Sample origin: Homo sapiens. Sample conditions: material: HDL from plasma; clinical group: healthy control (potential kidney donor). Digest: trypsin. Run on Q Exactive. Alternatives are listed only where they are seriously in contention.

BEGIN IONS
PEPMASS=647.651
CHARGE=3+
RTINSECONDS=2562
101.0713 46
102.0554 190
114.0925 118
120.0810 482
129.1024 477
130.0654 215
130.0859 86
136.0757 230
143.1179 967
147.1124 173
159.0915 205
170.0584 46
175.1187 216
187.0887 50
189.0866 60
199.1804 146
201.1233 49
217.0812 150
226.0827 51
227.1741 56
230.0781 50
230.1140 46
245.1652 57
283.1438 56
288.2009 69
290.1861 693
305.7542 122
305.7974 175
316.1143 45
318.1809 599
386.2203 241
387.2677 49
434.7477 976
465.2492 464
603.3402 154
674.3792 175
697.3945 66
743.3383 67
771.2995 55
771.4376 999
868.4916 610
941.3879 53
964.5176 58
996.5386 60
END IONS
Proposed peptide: (cam)-IFFYDSENPPASEVLR
Conf.: 0.75
Other possibilities: anything else (confidence 0.25)
Ions assigned:
ion	m/z
y(7)	771.4376
y(8)++	434.7477
a(1)	143.1179
a(2)	290.1861
y(8)	868.4916
b(2)	318.1809
immonium F	120.0810
b(3)	465.2492
y(7)++	386.2203
immonium Y	136.0757
y(1)	175.1187
immonium E	102.0554
y(6)	674.3792
y(5)	603.3402
int. SE	217.0812
y(2)	288.2009
b(5)	743.3383
int. SE-CO	189.0866
y(9)-H2O	964.5176
b(7)-H2O	941.3879
y(3)	387.2677